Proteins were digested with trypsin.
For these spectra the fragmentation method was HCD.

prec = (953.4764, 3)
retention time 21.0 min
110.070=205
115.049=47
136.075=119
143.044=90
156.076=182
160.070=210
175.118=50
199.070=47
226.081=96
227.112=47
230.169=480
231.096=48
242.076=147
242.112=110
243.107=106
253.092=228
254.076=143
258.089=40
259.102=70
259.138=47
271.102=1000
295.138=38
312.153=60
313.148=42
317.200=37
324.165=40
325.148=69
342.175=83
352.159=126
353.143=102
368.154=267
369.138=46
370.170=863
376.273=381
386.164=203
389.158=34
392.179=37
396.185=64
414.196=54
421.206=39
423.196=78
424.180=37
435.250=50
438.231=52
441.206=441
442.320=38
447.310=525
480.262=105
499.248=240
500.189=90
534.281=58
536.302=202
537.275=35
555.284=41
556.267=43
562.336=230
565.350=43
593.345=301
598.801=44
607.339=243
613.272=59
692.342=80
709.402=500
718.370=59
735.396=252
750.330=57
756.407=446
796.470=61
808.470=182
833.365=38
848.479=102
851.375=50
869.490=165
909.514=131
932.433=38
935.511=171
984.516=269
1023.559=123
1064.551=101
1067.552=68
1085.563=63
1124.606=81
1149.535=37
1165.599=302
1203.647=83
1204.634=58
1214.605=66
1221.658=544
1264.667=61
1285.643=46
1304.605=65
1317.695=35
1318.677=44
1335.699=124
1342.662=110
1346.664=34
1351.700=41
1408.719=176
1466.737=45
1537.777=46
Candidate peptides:
1. [TMT6plex]-SYIYLDTEAGVLPC[Carbamidomethyl]NQIHTVQAH (confident)
Modified residues: a TMT 6/10/11-plex tag on the N-terminus and carbamidomethylation on C14
Chemical formula: C124[13C]4H197N32[15N]O39S
Monoisotopic mass: 2857.4272 Da
Share of listed intensity explained: 21%
Backbone bonds with an ion: 15 of 22
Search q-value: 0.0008
Specificity: one end was not made by the enzyme
Order taken from the database: V11-L12, P13-I17, T19-Q21
What each peak is:
| m/z | ion |
|---|---|
| 156.08 | y1 |
| 227.11 | y2 |
| 555.28 | y5 |
| 692.34 | y6 |
| 1304.61 | y11 |
| 317.20 | b1 |
| 480.26 | b2 |
| 593.35 | b3 |
| 756.41 | b4 |
| 869.49 | b5 |
| 984.52 | b6 |
| 1085.56 | b7 |
| 1214.61 | b8 |
| 1285.64 | b9 |
| 1342.66 | b10 |
| 537.28 | y5-H2O |
| 1067.55 | b7-H2O |
| 565.35 | a3 |
| 110.07 | imm(H) |
| 136.08 | imm(Y) |
| 230.17 | intact tag |